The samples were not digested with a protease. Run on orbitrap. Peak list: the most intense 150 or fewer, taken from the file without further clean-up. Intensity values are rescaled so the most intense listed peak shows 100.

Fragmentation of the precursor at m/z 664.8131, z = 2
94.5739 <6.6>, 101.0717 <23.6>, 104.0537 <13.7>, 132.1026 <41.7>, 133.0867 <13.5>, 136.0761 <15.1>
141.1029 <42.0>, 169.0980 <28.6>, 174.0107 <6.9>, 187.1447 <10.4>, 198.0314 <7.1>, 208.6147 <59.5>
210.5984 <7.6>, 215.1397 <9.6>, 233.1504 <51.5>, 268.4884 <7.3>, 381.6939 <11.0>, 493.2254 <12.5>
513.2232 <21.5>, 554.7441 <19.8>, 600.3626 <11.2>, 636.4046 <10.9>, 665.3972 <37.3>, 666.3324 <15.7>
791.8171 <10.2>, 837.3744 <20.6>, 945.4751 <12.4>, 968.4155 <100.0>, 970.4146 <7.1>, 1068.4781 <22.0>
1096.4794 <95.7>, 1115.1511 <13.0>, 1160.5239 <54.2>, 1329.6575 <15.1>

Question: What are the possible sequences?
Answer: APYMRSMMQTL
Confidence: almost certain

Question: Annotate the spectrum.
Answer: 101.07 -> Imm-Q, 104.05 -> Imm-M, 132.10 -> y1, 136.08 -> Imm-Y, 141.10 -> a2, 169.10 -> b2, 215.14 -> y2-H2O, 233.15 -> y2, 837.37 -> b7, 968.42 -> b8, 1068.48 -> a9, 1096.48 -> b9, 1160.52 -> y9